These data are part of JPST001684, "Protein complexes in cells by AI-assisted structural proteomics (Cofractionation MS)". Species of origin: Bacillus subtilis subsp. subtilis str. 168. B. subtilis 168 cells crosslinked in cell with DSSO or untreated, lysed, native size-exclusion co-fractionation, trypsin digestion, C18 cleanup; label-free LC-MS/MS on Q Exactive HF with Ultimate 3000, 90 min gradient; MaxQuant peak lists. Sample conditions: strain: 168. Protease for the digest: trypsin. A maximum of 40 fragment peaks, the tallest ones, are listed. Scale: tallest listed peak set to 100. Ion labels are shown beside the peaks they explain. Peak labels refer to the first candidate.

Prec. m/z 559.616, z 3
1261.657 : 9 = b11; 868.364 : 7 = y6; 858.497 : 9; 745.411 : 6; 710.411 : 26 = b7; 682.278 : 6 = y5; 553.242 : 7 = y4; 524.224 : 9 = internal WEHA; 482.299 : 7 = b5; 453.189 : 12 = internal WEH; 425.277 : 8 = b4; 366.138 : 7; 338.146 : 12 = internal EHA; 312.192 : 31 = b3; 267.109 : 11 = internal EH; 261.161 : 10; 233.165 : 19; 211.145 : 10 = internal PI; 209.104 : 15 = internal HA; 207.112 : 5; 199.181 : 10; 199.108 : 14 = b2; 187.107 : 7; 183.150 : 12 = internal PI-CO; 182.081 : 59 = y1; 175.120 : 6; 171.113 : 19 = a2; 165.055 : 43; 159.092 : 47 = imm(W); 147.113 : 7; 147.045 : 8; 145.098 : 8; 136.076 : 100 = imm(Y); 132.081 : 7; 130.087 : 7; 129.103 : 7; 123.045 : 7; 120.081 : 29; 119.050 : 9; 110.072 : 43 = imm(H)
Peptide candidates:
- TPILGLDVWEHAYY, 99%
Mods: none
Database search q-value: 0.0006
Organism: Bacillus subtilis
Neutral mass: 1675.826 Da
Termini: one end was not made by the enzyme
Residues whose order the peaks leave open: T1-P2, L6-D7, A12-Y13